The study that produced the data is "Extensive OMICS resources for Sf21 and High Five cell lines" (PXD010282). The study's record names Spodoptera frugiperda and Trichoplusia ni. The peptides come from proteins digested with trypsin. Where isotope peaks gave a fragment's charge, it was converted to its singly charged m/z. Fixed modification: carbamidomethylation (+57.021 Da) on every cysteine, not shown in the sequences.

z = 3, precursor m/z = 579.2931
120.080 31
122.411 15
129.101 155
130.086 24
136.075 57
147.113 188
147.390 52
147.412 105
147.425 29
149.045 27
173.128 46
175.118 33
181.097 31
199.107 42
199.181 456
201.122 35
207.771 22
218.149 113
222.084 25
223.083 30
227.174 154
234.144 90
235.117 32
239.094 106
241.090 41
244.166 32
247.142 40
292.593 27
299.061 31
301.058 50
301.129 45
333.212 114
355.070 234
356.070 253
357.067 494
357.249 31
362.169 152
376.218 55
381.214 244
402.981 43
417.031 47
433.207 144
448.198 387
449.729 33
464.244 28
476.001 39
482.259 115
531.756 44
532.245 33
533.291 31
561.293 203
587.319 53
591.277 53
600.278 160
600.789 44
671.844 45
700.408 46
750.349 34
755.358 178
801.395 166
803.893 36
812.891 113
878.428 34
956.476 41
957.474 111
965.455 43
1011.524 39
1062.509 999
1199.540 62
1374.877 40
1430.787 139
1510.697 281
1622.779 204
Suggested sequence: ILFYHPSQTSADTQK [high]
Modified residues: none
Calculated mass: 1734.8577 Da
Precursor error: -0.1 ppm
Matched intensity: 42%
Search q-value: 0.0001
Species: Trichoplusia ni
Neutral mass: 1734.857 Da
Fragment ions:
120.080 → F immonium
129.101 → y1-H2O
130.086 → y1-NH3
136.075 → Y immonium
147.113 → y1
199.181 → a2
227.174 → b2
376.218 → y3
448.198 → int. FYH
531.756 → y10++
591.277 → y11-H2O++
600.278 → y11++
750.349 → y7
755.358 → y13++
878.428 → y8
965.455 → y9
1062.509 → y10
1622.779 → y14